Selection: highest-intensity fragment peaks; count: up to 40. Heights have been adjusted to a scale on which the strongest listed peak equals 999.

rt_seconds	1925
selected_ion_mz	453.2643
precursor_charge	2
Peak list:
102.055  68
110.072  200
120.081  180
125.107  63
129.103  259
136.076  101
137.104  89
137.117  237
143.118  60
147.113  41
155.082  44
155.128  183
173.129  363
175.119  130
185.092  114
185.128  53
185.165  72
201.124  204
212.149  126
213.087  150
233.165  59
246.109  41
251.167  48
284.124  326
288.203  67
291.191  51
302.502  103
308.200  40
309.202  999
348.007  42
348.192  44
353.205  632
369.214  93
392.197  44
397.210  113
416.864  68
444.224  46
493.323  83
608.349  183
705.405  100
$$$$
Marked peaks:
  155.128 y1
  212.149 y2
  309.202 y3
  493.323 y5
  608.349 y6
  705.405 y7
  353.205 y7^2
  201.124 b2
  137.117 y1-H2O
  291.191 y3-H2O
  173.129 a2
  155.082 int. PG
  185.092 int. SP
  185.128 int. AI
  213.087 int. PD
  284.124 int. PDA
  397.210 int. PDAI
Candidates, best first:
1. LSPDAIPGK[+8.0142] 99%
Modifications: a heavy SILAC label on K9
Chemical formula: C34[13C]6H68N8[15N]2O13
Monoisotopic mass: 904.5109 Da
Precursor error: +3.4 ppm
Cleavages seen: 6 of 8
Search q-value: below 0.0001
Order taken from the database: L1-S2, A5-I6

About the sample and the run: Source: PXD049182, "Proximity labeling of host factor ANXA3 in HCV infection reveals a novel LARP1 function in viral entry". Experimental condition: organism: Homo sapiens; hepatitis C virus; strain: Huh7.5; material: cell lysate streptavidin pull-down; extract: biotinylated proteins, streptavidin enrichment, in-gel trypsin digest. Enzyme used for proteolysis: trypsin. Instrument: Q Exactive; fragmentation: HCD.